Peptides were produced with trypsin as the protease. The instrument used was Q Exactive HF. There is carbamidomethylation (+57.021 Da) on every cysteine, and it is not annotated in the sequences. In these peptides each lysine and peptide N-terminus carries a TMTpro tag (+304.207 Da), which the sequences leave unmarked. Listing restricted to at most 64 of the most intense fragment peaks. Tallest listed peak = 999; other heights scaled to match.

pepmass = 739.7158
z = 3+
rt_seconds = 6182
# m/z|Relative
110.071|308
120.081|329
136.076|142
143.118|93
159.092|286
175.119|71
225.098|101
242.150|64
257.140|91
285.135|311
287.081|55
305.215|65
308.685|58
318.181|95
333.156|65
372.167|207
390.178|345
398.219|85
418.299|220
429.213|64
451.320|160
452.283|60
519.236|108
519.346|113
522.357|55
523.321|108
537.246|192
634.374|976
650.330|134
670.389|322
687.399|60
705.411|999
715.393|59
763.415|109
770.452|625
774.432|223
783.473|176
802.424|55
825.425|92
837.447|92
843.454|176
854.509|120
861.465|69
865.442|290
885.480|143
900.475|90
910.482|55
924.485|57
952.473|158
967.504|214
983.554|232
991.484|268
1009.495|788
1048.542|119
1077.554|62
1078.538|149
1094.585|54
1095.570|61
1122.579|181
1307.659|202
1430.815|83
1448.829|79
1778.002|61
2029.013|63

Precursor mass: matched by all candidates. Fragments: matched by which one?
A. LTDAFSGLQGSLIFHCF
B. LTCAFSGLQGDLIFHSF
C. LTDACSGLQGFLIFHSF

Best fit: C

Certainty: 99%
Matched peaks:
705.411,b4
634.374,b3
1009.495,b7
390.178,y3
120.081,Imm-F
285.135,FH internal
110.071,Imm-H
865.442,b5
991.484,b7-H2O
418.299,b1
967.504,y8
372.167,y3-H2O
1307.659,b10
537.246,y4
1122.579,b8
952.473,b6
1078.538,y9-NH3
650.330,y5
519.346,b2
763.415,y6
519.236,y4-H2O
225.098,HS internal
318.181,GFL internal
837.447,a5
257.140,FH-CO internal
398.219,IFH internal
305.215,whole tag
333.156,QGF internal
242.150,LQ internal
1077.554,y9-H2O
1095.570,y9
687.399,b4-H2O
924.485,a6
910.482,y7
1094.585,a8